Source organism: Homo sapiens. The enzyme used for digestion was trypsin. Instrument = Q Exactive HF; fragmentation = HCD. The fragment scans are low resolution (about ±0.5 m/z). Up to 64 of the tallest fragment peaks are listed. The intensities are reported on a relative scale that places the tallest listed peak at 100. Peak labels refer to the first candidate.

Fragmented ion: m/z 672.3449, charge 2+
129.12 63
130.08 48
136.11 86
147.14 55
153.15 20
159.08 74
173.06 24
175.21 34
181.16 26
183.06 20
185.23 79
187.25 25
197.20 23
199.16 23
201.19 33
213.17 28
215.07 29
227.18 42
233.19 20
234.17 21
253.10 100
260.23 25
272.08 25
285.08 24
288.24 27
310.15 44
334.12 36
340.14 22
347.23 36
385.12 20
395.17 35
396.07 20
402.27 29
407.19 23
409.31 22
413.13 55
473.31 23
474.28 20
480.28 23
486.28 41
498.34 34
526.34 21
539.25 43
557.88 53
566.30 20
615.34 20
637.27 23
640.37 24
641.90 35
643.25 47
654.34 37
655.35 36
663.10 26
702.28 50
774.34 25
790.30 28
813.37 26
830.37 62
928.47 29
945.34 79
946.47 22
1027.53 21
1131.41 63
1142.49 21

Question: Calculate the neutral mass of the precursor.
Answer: Neutral mass: 1342.675 Da; formula: (m/z − 1.00728) × 2.

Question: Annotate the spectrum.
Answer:
175.21 y1
288.24 y2
402.27 y3
539.25 y4
702.28 y5
830.37 y6
945.34 y7
473.31 y7(2+)
1131.41 y8
566.30 y8(2+)
213.17 b2
385.12 y3-NH3
663.10 prec-H2O(2+)
136.11 Y immonium
159.08 W immonium
946.47 y7 iso1

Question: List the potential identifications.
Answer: VLWDQYHNLR - confident, 99%